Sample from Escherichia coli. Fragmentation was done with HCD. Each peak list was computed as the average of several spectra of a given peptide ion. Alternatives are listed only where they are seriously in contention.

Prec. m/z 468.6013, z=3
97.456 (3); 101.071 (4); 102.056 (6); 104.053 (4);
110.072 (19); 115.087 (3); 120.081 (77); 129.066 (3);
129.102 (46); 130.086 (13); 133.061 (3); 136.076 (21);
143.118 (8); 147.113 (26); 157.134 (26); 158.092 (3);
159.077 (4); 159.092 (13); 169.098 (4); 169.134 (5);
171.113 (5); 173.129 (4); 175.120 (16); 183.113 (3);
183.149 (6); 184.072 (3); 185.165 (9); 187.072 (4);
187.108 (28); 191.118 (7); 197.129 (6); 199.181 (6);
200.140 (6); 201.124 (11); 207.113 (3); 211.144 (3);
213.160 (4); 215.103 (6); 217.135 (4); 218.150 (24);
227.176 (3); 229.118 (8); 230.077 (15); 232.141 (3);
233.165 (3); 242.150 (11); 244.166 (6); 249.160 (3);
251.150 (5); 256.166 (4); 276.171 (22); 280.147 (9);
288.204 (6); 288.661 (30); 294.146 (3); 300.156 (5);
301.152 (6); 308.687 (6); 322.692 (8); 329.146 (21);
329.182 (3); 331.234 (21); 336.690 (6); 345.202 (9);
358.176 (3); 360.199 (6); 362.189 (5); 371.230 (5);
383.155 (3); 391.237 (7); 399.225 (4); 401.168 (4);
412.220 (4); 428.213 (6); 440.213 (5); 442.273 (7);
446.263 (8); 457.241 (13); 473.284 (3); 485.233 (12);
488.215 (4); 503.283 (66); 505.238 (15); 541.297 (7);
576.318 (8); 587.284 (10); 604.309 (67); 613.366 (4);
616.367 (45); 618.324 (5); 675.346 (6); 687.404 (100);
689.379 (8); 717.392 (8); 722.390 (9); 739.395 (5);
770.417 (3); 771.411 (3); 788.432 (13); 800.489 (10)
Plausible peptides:
* FKN[+0.9840]NVLALGDLAK (0.60)
* FKNN[+0.9840]VLALGDLAK (0.40)
Organism: Escherichia coli
Annotation, assuming the first: 147.113 = y1 | 218.150 = y2 | 331.234 = y3 | 446.263 = y4 | 503.283 = y5 | 616.367 = y6 | 308.687 = y6(2+) | 687.404 = y7 | 800.489 = y8 | 276.171 = b2 | 505.238 = b4 | 604.309 = b5 | 717.392 = b6 | 788.432 = b7 | 129.102 = y1-H2O | 130.086 = y1-NH3 | 200.140 = y2-H2O | 201.124 = y2-NH3 | 488.215 = b4-NH3 | 587.284 = b5-NH3 | 294.146 = b5-NH3(2+) | 770.417 = b7-H2O | 771.411 = b7-NH3 | 576.318 = a5 | 143.118 = int(LG-CO) | 171.113 = int(LG) | 185.165 = int(VL-CO) | 213.160 = int(VL) | 229.118 = int(DL) | 230.077 = int(N[+0.9840]N) | 242.150 = int(ALG) | 300.156 = int(DLA) | 329.146 = int(N[+0.9840]NV) | 358.176 = int(KN[+0.9840]N) | 399.225 = int(LGDL) | 457.241 = int(KN[+0.9840]NV) | 120.081 = Imm-F